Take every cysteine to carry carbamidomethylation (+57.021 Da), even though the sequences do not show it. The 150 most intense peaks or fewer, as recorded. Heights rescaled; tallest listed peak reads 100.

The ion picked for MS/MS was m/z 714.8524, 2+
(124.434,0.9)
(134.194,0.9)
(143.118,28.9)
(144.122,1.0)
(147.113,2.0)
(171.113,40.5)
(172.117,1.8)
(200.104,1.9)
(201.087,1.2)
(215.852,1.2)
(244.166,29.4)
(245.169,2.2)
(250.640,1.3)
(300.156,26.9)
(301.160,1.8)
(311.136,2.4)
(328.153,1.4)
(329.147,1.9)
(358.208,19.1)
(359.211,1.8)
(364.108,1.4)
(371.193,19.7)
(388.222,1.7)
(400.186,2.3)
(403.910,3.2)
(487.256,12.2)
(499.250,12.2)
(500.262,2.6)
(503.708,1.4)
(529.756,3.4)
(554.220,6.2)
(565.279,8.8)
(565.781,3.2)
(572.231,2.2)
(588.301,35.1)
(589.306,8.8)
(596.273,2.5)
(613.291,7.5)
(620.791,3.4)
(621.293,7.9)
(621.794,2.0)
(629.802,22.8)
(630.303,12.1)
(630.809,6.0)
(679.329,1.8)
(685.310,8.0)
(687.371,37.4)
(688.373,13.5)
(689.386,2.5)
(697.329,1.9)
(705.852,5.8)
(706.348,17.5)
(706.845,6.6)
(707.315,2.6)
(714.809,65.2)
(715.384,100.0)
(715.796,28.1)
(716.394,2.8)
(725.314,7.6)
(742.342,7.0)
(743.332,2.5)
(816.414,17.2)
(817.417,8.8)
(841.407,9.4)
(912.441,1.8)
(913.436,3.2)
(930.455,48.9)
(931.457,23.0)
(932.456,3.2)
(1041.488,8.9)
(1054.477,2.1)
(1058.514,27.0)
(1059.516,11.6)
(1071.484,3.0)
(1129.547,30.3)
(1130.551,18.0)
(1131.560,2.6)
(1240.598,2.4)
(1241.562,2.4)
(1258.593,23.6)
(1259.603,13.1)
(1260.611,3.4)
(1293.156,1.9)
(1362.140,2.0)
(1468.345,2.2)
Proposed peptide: AVEAQNEVTENPK
P(correct): 0.99
Other candidates: none in contention
PTMs: none; Calculated monoisotopic mass: 1427.6892 Da; Explained intensity: 74%; Bond coverage: 12 of 12; Protein: Leucine-rich repeat flightless-interacting protein 1 (LRRFIP1, Q32MZ4); Position in protein: 619-631; Organism: Homo sapiens; Measured neutral mass: 1427.690 Da; Residues whose order the peaks leave open: none
Ion assignments:
143.118	a2
144.122	a2 M+1
147.113	y1
171.113	b2
172.117	b2 M+1
200.104	int AQ
201.087	int EA
244.166	y2
245.169	y2 M+1
300.156	b3
301.160	b3 M+1
311.136	int EAQ-H2O
329.147	int EAQ
358.208	y3
359.211	y3 M+1
371.193	b4
487.256	y4
499.250	b5
529.756	y9++
565.279	y10++
565.781	y10++ M+1
588.301	y5
589.306	y5 M+1
596.273	b6-NH3
613.291	b6
620.791	y11-H2O++
621.293	y11-NH3++
621.794	y11-NH3++ M+1
629.802	y11++
630.303	y11++ M+1
630.809	y11++ M+2
679.329	y12++
687.371	y6
688.373	y6 M+1
705.852	precursor-H2O++
706.348	precursor-NH3++
706.845	precursor-NH3++ M+1
725.314	b7-NH3
742.342	b7
816.414	y7
817.417	y7 M+1
841.407	b8
912.441	y8-H2O
913.436	y8-NH3
930.455	y8
931.457	y8 M+1
932.456	y8 M+2
1041.488	y9-NH3
1054.477	b10-NH3
1058.514	y9
1059.516	y9 M+1
1071.484	b10
1129.547	y10
1130.551	y10 M+1
1131.560	y10 M+2
1240.598	y11-H2O
1241.562	y11-NH3
1258.593	y11
1259.603	y11 M+1
1260.611	y11 M+2

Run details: The biological source of the sample is Homo sapiens. Fragment ions were generated by HCD.